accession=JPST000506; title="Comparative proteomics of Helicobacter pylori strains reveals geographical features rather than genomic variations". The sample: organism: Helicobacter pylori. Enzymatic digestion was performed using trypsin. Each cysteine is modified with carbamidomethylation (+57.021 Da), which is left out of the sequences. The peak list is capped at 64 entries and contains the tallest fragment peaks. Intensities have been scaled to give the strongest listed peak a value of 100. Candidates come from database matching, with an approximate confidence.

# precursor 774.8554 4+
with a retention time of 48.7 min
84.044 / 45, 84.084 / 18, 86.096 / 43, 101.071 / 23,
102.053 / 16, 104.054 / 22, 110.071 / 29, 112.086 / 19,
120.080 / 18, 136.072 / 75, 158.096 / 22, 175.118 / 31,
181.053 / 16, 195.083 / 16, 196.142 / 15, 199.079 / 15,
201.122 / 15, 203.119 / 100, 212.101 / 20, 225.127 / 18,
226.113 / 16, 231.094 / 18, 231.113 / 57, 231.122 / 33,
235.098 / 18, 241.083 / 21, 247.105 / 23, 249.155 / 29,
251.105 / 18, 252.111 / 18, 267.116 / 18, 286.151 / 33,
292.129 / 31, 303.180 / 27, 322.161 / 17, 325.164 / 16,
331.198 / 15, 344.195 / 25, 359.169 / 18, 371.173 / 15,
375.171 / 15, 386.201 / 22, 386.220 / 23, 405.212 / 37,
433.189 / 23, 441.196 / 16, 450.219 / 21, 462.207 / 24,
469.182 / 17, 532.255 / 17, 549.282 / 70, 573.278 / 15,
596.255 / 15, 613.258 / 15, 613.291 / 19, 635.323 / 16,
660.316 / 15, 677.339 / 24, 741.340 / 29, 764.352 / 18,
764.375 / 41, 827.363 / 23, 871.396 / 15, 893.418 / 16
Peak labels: 175.12 (y1 +R); 303.18 (y2 +Q); 450.22 (y3 +M[+15.9949]); 741.34 (y5 +QY); 371.17 (y5²⁺); 231.11 (b2 +MV); 344.20 (b3 +L); 635.32 (b5 +YQ); 286.15 (y2-NH3); 433.19 (y3-NH3); 549.28 (y4-CH4SO); 596.26 (y4-NH3); 677.34 (y5-CH4SO); 764.38 (y6-CH4SO); 893.42 (y7-CH4SO); 203.12 (a2); 405.21 (int LYQ); 84.04 (imm(E-H2O)); 86.10 (imm(L/I)); 101.07 (imm(Q)); 104.05 (imm(M)); 110.07 (imm(H)); 112.09 (imm(R-NH3)); 120.08 (imm(F))
Suggested sequence: MVLYQITEQNFNHSFSAEESQYM[+15.9949]QR
Est. probability: 90%
Calculated mass: 3095.3753 Da
Precursor error: +5.5 ppm
Bond coverage: 7 of 24
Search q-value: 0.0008
Precursor neutral mass: 3095.392 Da